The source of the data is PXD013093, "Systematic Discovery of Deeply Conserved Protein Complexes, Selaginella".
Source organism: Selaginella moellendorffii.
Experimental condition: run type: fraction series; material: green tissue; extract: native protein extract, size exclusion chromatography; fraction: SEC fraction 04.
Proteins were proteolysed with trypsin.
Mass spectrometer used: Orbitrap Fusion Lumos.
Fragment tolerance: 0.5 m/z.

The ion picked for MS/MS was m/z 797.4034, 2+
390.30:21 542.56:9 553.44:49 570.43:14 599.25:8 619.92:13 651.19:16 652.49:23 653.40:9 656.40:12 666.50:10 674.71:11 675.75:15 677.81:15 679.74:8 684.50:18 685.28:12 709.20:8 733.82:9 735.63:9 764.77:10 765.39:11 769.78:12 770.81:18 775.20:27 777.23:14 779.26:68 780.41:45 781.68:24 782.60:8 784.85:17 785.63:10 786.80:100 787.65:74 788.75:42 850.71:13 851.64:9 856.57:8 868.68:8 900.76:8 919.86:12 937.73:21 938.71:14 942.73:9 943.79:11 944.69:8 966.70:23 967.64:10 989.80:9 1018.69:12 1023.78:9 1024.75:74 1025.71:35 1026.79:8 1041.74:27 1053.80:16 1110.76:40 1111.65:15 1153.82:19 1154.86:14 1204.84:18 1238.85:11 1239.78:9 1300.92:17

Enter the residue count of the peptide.
Residue count: 14.

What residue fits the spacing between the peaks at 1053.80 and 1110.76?
The step is 56.96; glycine (G) has residue mass 57.02 and matches it.

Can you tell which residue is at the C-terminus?
Arginine, i.e. R.

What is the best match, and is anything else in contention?
LLEQGSWQVYGTGR (confidence 99%)

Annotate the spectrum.
390.30 y4, 553.44 y5, 652.49 y6, 653.40 y6 M+1, 684.50 y12 2+, 942.73 b8, 966.70 y8, 967.64 y8 M+1, 1023.78 b9-H2O, 1041.74 b9, 1053.80 y9, 1110.76 y10, 1111.65 y10 M+1, 1204.84 b10, 1238.85 y11, 1239.78 y11 M+1

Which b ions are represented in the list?
b8, b9 and b10.

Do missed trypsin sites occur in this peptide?
Zero.

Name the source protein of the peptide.
PRISE-like Rossmann-fold domain-containing protein (SELMODRAFT_448626, D8T8Q0), residues 27 to 40 (other genes whose proteins hold it: 3).

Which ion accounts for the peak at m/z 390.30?
The annotation at m/z 390.30 is y4, which stands for the last 4 residues (GTGR), charge 1+.